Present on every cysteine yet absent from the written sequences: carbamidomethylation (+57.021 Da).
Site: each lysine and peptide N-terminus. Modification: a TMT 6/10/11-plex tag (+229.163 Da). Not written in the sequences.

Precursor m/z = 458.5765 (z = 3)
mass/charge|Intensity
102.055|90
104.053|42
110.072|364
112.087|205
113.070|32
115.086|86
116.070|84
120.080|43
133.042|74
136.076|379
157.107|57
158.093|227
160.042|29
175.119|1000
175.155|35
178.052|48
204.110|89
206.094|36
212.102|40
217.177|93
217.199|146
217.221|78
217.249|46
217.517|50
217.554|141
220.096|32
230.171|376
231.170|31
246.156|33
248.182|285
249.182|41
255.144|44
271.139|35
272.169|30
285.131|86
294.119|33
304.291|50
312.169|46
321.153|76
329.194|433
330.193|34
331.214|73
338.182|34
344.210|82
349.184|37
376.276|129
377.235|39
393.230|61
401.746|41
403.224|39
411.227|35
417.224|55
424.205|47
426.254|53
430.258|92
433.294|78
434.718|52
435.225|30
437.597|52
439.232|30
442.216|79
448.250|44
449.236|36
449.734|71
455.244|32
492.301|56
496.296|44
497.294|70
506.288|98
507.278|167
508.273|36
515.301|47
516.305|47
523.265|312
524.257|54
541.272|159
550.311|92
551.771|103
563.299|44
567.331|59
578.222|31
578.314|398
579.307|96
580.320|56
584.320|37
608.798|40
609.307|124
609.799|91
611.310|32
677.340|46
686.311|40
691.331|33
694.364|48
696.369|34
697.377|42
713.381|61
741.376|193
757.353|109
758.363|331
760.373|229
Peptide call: FEGNRPDGPR
Assignment confidence: 99%
Mods: only the fixed ones; Formula: C56[13C]4H93N18[15N]O18; Error: +1.9 ppm; Intensity explained: 36%; Stretches of unproven order: P6-D7
What each peak is: 102.055 [immonium E], 112.087 [immonium R-NH3], 120.080 [immonium F], 157.107 [y1-H2O], 158.093 [y1-NH3], 175.119 [y1], 230.171 [cleaved tag], 255.144 [y2-NH3], 271.139 [y5²⁺], 272.169 [y2], 312.169 [y3-NH3], 329.194 [y3], 349.184 [y6²⁺], 377.235 [b1], 417.224 [b5²⁺], 434.718 [y8²⁺], 506.288 [b2], 523.265 [b7²⁺], 541.272 [y5], 551.771 [b8²⁺], 563.299 [b3], 677.340 [b4], 697.377 [y6]

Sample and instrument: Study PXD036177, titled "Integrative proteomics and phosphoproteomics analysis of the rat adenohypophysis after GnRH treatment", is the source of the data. Species of origin: Rattus norvegicus. Experimental condition: material: adenohypophysis; multiplexed conditions: negative control and GnRH (gonadorelin) treated. Protein cleavage by trypsin. Instrument = Q Exactive HF; fragmentation = HCD.